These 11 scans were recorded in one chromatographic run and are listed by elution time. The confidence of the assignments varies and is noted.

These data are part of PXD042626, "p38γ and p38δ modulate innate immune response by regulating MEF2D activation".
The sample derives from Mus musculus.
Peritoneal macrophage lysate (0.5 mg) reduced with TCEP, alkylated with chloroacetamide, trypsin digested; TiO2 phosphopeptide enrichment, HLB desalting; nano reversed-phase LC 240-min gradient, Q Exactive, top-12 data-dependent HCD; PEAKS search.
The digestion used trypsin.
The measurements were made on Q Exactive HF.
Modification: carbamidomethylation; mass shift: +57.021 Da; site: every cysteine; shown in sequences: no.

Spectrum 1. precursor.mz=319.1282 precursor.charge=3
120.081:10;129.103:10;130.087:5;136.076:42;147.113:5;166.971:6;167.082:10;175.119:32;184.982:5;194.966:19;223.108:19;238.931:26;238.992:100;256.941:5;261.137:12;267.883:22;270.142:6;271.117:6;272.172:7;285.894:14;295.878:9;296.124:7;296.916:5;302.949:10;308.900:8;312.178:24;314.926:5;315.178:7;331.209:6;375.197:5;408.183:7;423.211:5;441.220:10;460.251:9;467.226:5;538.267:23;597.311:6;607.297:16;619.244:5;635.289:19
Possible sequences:
* SYS[+79.9663]PEHR | 90%
* S[+79.9663]YSPEHR | 5%
The peaks do not settle the modification site.
Molecular formula: C37H55N12O16P
Theoretical neutral mass: 954.3597 Da
Cleavages seen: 4 of 6
Order taken from the database: S1-S3
Matched peaks (top candidate): 136.08 [imm Y] | 175.12 [y1+] | 223.11 [a2+] | 312.18 [y2+] | 423.21 [y3-H2O+] | 441.22 [y3+] | 538.27 [y4+] | 607.30 [y5-H3PO4+]

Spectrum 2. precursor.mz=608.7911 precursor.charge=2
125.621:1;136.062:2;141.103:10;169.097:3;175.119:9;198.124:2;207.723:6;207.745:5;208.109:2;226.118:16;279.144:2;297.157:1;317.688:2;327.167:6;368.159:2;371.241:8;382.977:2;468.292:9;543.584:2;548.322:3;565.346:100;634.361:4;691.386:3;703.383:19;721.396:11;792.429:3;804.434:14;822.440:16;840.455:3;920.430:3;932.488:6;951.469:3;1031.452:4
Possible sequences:
* APQTSS[+79.9663]PPPVR | 95%
Molecular formula: C49H82N15O19P
Theoretical neutral mass: 1215.5649 Da
Cleavages seen: 6 of 10
Order taken from the database: A1-P2, T4-S6, P9-V10
Matched peaks: 141.10 [a2+] | 169.10 [b2+] | 175.12 [y1+] | 198.12 [internal PQ-CO] | 226.12 [internal PQ] | 279.14 [b3-H2O+] | 297.16 [b3+] | 317.69 [y6-H3PO4++] | 327.17 [internal PQT] | 371.24 [y3+] | 468.29 [y4+] | 548.32 [y5-NH3+] | 565.35 [y5+] | 634.36 [y6-H3PO4+] | 721.40 [y7-H3PO4+] | 822.44 [y8-H3PO4+] | 920.43 [y8+] | 1031.45 [y9-NH3+]

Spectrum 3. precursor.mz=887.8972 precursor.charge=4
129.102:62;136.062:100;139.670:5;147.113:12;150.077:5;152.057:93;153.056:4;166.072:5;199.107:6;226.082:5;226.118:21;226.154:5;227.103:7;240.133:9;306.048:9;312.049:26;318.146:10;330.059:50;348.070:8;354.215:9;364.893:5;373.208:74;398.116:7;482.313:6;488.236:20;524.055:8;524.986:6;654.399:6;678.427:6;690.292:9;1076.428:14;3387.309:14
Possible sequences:
* KPQKPVKEEQS[+79.9663]GPVDEKGNDSDGEAESDDPEK | 50%
* KPQKPVKEEQSGPVDEKGNDS[+79.9663]DGEAESDDPEK | 40%
The peaks do not settle the modification site.
Matched peaks (top candidate): 129.10 [y1-H2O+] | 147.11 [y1+] | 226.15 [b2+] | 354.22 [b3+] | 373.21 [y3+] | 482.31 [b4+] | 488.24 [y4+] | 678.43 [b6+] | 690.29 [y6+] | 1076.43 [y10+]

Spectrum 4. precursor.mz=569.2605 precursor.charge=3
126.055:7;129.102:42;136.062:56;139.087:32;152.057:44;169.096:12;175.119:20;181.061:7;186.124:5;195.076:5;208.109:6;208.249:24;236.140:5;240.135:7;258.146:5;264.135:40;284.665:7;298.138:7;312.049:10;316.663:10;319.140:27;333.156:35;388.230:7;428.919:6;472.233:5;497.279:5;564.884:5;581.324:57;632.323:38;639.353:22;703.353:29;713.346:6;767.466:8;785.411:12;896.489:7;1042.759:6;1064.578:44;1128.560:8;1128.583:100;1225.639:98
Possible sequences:
* ESS[+79.9663]PPPAEKAPM[+15.9949]VNR | 65%
* ES[+79.9663]SPPPAEKAPM[+15.9949]VNR | 20%
The peaks do not settle the modification site.
Matched peaks (top candidate): 175.12 [y1+] | 284.67 [y5-CH4SO++] | 298.14 [internal PAE] | 316.66 [y5++] | 388.23 [y3+] | 472.23 [y8-NH3++] | 632.32 [y5+] | 639.35 [y6-CH4SO+] | 703.35 [y6+] | 1128.58 [y10+] | 1225.64 [y11+]

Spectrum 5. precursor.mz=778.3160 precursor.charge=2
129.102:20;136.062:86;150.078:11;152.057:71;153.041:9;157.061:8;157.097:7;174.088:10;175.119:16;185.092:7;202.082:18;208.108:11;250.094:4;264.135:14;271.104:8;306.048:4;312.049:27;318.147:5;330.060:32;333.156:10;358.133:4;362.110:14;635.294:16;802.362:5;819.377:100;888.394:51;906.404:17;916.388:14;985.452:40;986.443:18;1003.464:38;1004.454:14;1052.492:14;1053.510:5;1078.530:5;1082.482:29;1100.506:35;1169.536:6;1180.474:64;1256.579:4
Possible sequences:
* NSSS[+79.9663]PPSPSSMNQR | 90%
* NSS[+79.9663]SPPSPSSMNQR | 5%
The peaks do not settle the modification site.
Molecular formula: C57H95N20O27PS
Theoretical neutral mass: 1554.6134 Da
Cleavages seen: 7 of 13
Order taken from the database: N1-S2, S3-S4, P8-S9, S10-Q13
Matched peaks (top candidate): 157.10 [internal PS-CO] | 174.09 [a2+] | 175.12 [y1+] | 185.09 [internal PS] | 202.08 [b2+] | 271.10 [b3-H2O+] | 358.13 [b4-H3PO4+] | 362.11 [internal S[+79.9663]PP] | 635.29 [y5+] | 819.38 [y7+] | 888.39 [y8-H2O+] | 906.40 [y8+] | 985.45 [y9-H2O+] | 986.44 [y9-NH3+] | 1003.46 [y9+] | 1100.51 [y10+] | 1169.54 [y11-H3PO4+] | 1256.58 [y12-H3PO4+]

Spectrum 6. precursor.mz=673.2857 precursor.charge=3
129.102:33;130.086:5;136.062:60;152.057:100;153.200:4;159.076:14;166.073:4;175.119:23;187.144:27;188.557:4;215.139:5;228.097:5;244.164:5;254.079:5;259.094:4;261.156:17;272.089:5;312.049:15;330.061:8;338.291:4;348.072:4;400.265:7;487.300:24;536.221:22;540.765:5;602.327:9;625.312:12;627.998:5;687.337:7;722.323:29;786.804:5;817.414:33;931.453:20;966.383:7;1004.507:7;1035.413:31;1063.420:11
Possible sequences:
* SAS[+79.9663]SDTSEELNSQDSPKR | 30%
* SASSDTS[+79.9663]EELNSQDSPKR | 20%
* SASS[+79.9663]DTSEELNSQDSPKR | 15%
* SASSDT[+79.9663]SEELNSQDSPKR | 15%
* another sequence or form | 20%
The peaks do not settle the modification site.
Matched peaks (top candidate): 159.08 [b2+] | 175.12 [y1+] | 228.10 [b3-H3PO4+] | 400.27 [y3+] | 487.30 [y4+] | 602.33 [y5+] | 817.41 [y7+] | 931.45 [y8+]

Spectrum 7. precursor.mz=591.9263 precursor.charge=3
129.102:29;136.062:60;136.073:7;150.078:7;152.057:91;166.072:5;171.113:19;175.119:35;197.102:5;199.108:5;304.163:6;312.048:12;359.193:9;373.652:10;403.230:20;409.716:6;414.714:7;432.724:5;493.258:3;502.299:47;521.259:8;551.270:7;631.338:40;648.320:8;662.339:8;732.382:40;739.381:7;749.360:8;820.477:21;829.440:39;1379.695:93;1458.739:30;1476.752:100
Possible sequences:
* T[+79.9663]PGSRQAS[+79.9663]PTEVVER | 50%
* TPGS[+79.9663]RQAS[+79.9663]PTEVVER | 40%
* T[+79.9663]PGS[+79.9663]RQASPTEVVER | 5%
The peaks do not settle the modification site.
Matched peaks (top candidate): 175.12 [y1+] | 304.16 [y2+] | 403.23 [y3+] | 502.30 [y4+] | 631.34 [y5+] | 732.38 [y6+] | 829.44 [y7+]

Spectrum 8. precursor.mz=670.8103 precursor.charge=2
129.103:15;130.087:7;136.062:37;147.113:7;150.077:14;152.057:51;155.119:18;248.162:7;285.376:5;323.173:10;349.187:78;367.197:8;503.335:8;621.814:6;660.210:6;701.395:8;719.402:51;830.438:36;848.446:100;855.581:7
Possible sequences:
* [-17.0265]-QT[+79.9663]SIETDRVTK | 70%
* [-17.0265]-QTS[+79.9663]IETDRVTK | 25%
The peaks do not settle the modification site.
Matched peaks (top candidate): 129.10 [y1-H2O+] | 130.09 [y1-NH3+] | 147.11 [y1+] | 248.16 [y2+] | 503.34 [y4+] | 621.81 [parent-H3PO4++] | 701.40 [y6-H2O+] | 719.40 [y6+] | 830.44 [y7-H2O+] | 848.45 [y7+]

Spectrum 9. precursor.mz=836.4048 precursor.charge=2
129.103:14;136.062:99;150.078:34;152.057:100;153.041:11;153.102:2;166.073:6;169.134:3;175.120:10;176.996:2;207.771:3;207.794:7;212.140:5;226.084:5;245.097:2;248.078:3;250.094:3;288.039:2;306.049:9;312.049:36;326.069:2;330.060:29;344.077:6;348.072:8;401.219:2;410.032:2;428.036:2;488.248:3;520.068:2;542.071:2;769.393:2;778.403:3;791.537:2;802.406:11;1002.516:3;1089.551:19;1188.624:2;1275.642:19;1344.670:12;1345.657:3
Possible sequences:
* KTS[+79.9663]SVSSISQVSPER | 60%
* KTSS[+79.9663]VSSISQVSPER | 30%
* KT[+79.9663]SSVSSISQVSPER | 10%
The peaks do not settle the modification site.
Matched peaks (top candidate): 175.12 [y1+] | 212.14 [b2-H2O+] | 401.22 [y3+] | 488.25 [y4+] | 802.41 [y7+] | 1002.52 [y9+] | 1089.55 [y10+] | 1188.62 [y11+] | 1275.64 [y12+] | 1344.67 [y13-H3PO4+]

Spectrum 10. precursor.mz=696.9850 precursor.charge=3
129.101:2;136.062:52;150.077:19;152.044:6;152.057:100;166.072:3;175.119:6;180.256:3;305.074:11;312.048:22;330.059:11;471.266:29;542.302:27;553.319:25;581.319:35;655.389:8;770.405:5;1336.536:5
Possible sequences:
* RHSSLPTES[+79.9663]DEDIAPAQR | 60%
* RHSSLPT[+79.9663]ESDEDIAPAQR | 25%
* another sequence or form | 15%
The peaks do not settle the modification site.
Matched peaks (top candidate): 175.12 [y1+] | 471.27 [y4+] | 542.30 [y5+] | 553.32 [a5+] | 581.32 [b5+] | 655.39 [y6+] | 770.41 [y7+]

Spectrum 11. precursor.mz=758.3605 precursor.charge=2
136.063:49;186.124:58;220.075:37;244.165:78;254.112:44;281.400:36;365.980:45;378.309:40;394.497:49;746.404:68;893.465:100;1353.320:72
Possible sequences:
* ASS[+79.9663]PSLFSTEGKPK | 25%
* AS[+79.9663]SPSLFSTEGKPK | 20%
* ASSPS[+79.9663]LFSTEGKPK | 15%
* another sequence or form | 40%
The peaks do not settle the modification site.
Matched peaks (top candidate): 244.17 [y2+] | 746.40 [y7+] | 893.47 [y8+]